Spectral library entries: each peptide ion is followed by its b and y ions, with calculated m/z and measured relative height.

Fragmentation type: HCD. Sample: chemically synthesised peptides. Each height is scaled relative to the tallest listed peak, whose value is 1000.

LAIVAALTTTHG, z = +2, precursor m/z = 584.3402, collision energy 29
185.1284;490 (b(2))
213.0982;190 (y(2))
298.2125;570 (b(3))
314.1459;110 (y(3))
397.2809;110 (b(4))
415.1936;130 (y(4))
435.7376;20 (y(9)^2)
468.3181;90 (b(5))
492.2797;30 (y(10)^2)
516.2413;300 (y(5))
539.3552;90 (b(6))
629.3253;290 (y(6))
652.4392;20 (b(7))
700.3624;510 (y(7))
771.3995;1000 (y(8))
870.4680;580 (y(9))
983.5520;180 (y(10))
1054.5891;70 (y(11))

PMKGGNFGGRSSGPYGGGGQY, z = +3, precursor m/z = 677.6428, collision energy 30
182.0812;1000 (y(1))
229.1005;231 (b(2))
310.1397;121 (y(2))
357.1955;88 (b(3))
367.1612;44 (y(3))
414.2169;66 (b(4))
471.2384;22 (b(5))
481.2041;33 (y(5))
501.7505;44 (b(10)^2)
538.2256;66 (y(6))
545.2665;44 (b(11)^2)
585.2814;66 (b(6))
588.7826;110 (b(12)^2)
617.2933;648 (b(13)^2)
665.8197;110 (b(14)^2)
732.3497;55 (b(7))
747.3513;879 (b(15)^2)
775.8621;517 (b(16)^2)
789.3712;33 (b(8))
798.3417;33 (y(8))
804.3728;539 (b(17)^2)
832.8835;692 (b(18)^2)
861.3943;615 (b(19)^2)
925.4236;824 (b(20)^2)
1233.5793;44 (b(13))
1493.6954;44 (b(15))

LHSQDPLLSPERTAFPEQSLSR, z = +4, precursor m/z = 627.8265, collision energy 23
251.1503;50 (b(2))
262.1510;30 (y(2))
291.1375;20 (b(5)^2)
295.6665;40 (y(5)^2)
339.6639;210 (b(6)^2)
375.2350;50 (y(3))
396.2060;140 (b(7)^2)
408.7141;520 (y(7)^2)
452.7480;220 (b(8)^2)
462.2671;170 (y(4))
482.2484;60 (y(8)^2)
496.2640;200 (b(9)^2)
506.5951;200 (y(13)^3)
515.9388;10 (b(14)^3)
535.6058;90 (y(14)^3)
564.9617;10 (b(15)^3)
573.3004;70 (y(15)^3)
581.2678;160 (b(5))
590.3256;220 (y(5))
609.3117;20 (b(11)^2)
643.3461;40 (y(17)^3)
646.3413;20 (y(11)^2)
678.3206;230 (b(6))
710.8626;20 (y(12)^2)
712.0236;20 (b(19)^3)
719.3682;70 (y(6))
737.8860;10 (b(13)^2)
759.3890;930 (y(13)^2)
773.4046;220 (b(14)^2)
791.4046;520 (b(7))
802.9050;1000 (y(14)^2)
816.4210;180 (y(7))
846.9388;510 (b(15)^2)
859.4470;620 (y(15)^2)
904.4887;120 (b(8))
915.9891;10 (y(16)^2)
959.9865;60 (b(17)^2)
963.4894;20 (y(8))
964.5154;10 (y(17)^2)
991.5208;40 (b(9))

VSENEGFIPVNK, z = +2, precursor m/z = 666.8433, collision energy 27
147.1128;30 (y(1))
187.1077;70 (b(2))
261.1557;130 (y(2))
316.1503;10 (b(3))
360.2242;30 (y(3))
430.1932;30 (b(4))
457.2769;1000 (y(4))
559.2358;70 (b(5))
570.3610;120 (y(5))
573.7931;10 (y(10)^2)
617.3091;20 (y(11)^2)
717.4294;40 (y(6))
763.3257;30 (b(7))
774.4509;240 (y(7))
876.4098;40 (b(8))
903.4935;70 (y(8))
1017.5364;90 (y(9))
1146.5790;50 (y(10))
1233.6110;50 (y(11))

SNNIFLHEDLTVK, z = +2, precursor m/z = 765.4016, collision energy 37
147.1128;300 (y(1))
202.0822;1000 (b(2))
246.1812;180 (y(2))
316.1252;480 (b(3))
347.2289;90 (y(3))
421.2243;60 (y(7)^2)
429.2092;150 (b(4))
460.3130;130 (y(4))
477.7664;20 (y(8)^2)
551.3006;30 (y(9)^2)
575.3399;120 (y(5))
576.2776;40 (b(5))
689.3617;30 (b(6))
704.3825;150 (y(6))
826.4206;50 (b(7))
841.4414;280 (y(7))
954.5255;140 (y(8))
1070.4901;80 (b(9))
1101.5939;190 (y(9))
1183.5742;40 (b(10))
1214.6780;20 (y(10))
1284.6219;20 (b(11))
1328.7208;20 (y(11))

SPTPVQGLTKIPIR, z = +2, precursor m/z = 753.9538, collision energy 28
175.1190;90 (y(1))
185.0921;110 (b(2))
286.1397;80 (b(3))
383.1925;20 (b(4))
385.2558;250 (y(3))
482.2609;40 (b(5))
498.3398;60 (y(4))
513.3269;70 (y(9)^2)
562.8611;30 (y(10)^2)
610.3195;60 (b(6))
611.3875;1000 (y(11)^2)
626.4348;40 (y(5))
661.9114;280 (y(12)^2)
710.4377;80 (y(13)^2)
727.4825;110 (y(6))
780.4250;30 (b(8))
840.5665;40 (y(7))
881.4727;20 (b(9))
897.5880;230 (y(8))
1009.5677;40 (b(10))
1025.6466;170 (y(9))
1122.6517;120 (b(11))
1124.7150;40 (y(10))
1221.7678;290 (y(11))
1322.8154;70 (y(12))
1332.7886;30 (b(13))

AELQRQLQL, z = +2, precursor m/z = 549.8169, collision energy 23
132.1019;70 (y(1))
201.0870;480 (b(2))
260.1605;370 (y(2))
314.1711;140 (b(3))
363.6983;110 (b(6)^2)
373.2445;60 (y(3))
393.2350;20 (y(6)^2)
420.2403;310 (b(7)^2)
442.2296;50 (b(4))
449.7771;340 (y(7)^2)
484.2696;1000 (b(8)^2)
501.3031;30 (y(4))
514.2984;30 (y(8)^2)
598.3307;100 (b(5))
657.4042;160 (y(5))
726.3893;200 (b(6))
785.4628;200 (y(6))
839.4734;630 (b(7))
898.5469;210 (y(7))
967.5320;100 (b(8))

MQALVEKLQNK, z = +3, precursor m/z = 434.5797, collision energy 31
147.1128;264 (y(1))
260.1064;517 (b(2))
261.1557;406 (y(2))
315.7003;88 (y(5)^2)
331.1435;220 (b(3))
380.2216;99 (y(6)^2)
389.2143;253 (y(3))
429.7558;483 (y(7)^2)
444.2275;55 (b(4))
486.2979;319 (y(8)^2)
502.2984;615 (y(4))
521.8164;615 (y(9)^2)
585.8457;154 (y(10)^2)
630.3933;505 (y(5))
759.4359;1000 (y(6))
858.5043;670 (y(7))
971.5884;264 (y(8))
1042.6255;44 (y(9))

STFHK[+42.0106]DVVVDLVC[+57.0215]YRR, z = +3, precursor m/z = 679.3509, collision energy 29
175.1190;140 (y(1))
189.0870;90 (b(2))
327.6606;20 (y(4)^2)
377.1949;30 (y(5)^2)
429.2112;20 (b(7)^2)
433.7369;820 (y(6)^2)
473.2143;130 (b(4))
491.2504;40 (y(7)^2)
494.2834;10 (y(3))
540.7845;50 (y(8)^2)
585.7931;40 (b(10)^2)
590.3188;90 (y(9)^2)
639.8530;270 (y(10)^2)
643.3198;140 (b(5))
654.3140;50 (y(4))
697.3665;640 (y(11)^2)
753.3824;20 (y(5))
758.3468;80 (b(6))
782.4193;1000 (y(12)^2)
850.9487;550 (y(13)^2)
857.4152;120 (b(7))
866.4665;60 (y(6))
924.4829;260 (y(14)^2)
931.4669;40 (b(15)^2)
956.4836;80 (b(8))
1080.5619;10 (y(8))
1170.5790;120 (b(10))

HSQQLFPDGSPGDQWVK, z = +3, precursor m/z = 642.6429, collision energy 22
147.1128;40 (y(1))
241.1113;40 (b(4)^2)
246.1812;10 (y(2))
297.6534;200 (b(5)^2)
371.1876;100 (b(6)^2)
415.2138;400 (y(7)^2)
419.7140;10 (b(7)^2)
458.7298;40 (y(8)^2)
481.2154;150 (b(4))
505.7382;30 (b(9)^2)
549.2542;60 (b(10)^2)
560.3191;20 (y(4))
593.2804;1000 (y(11)^2)
594.2994;720 (b(5))
666.8146;110 (y(12)^2)
723.3566;30 (y(13)^2)
732.3675;50 (y(6))
741.3679;810 (b(6))
829.4203;410 (y(7))
890.4079;10 (b(16)^2)
916.4523;30 (y(8))
953.4476;20 (b(8))
973.4738;70 (y(9))
1010.4690;30 (b(9))
1088.5007;50 (y(10))
1097.5011;100 (b(10))
1185.5535;350 (y(11))
1332.6219;20 (y(12))

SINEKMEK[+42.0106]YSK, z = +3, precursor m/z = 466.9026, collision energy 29
147.1128;90 (y(1))
201.1234;180 (b(2))
234.1448;140 (y(2))
397.2082;100 (y(3))
414.2020;10 (y(6)^2)
478.2495;220 (y(7)^2)
542.7708;110 (y(8)^2)
567.3137;120 (y(4))
583.2816;20 (b(9)^2)
599.7922;1000 (y(9)^2)
656.3343;50 (y(10)^2)
696.3563;170 (y(5))
827.3968;360 (y(6))
955.4918;170 (y(7))
1084.5343;20 (y(8))

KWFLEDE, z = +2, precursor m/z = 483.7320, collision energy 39
148.0604;1000 (y(1))
263.0874;620 (y(2))
315.1815;390 (b(2))
392.1300;10 (y(3))
462.2500;270 (b(3))
575.3340;190 (b(4))
704.3766;50 (b(5))
819.4036;30 (b(6))

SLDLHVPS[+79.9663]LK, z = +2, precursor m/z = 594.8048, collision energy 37
147.1128;290 (y(1))
201.1234;340 (b(2))
260.1969;90 (y(2))
316.1503;1000 (b(3))
427.1952;20 (y(3))
429.2344;30 (b(4))
524.2480;20 (y(4))
566.2933;410 (b(5))
623.3164;20 (y(5))
665.3617;300 (b(6))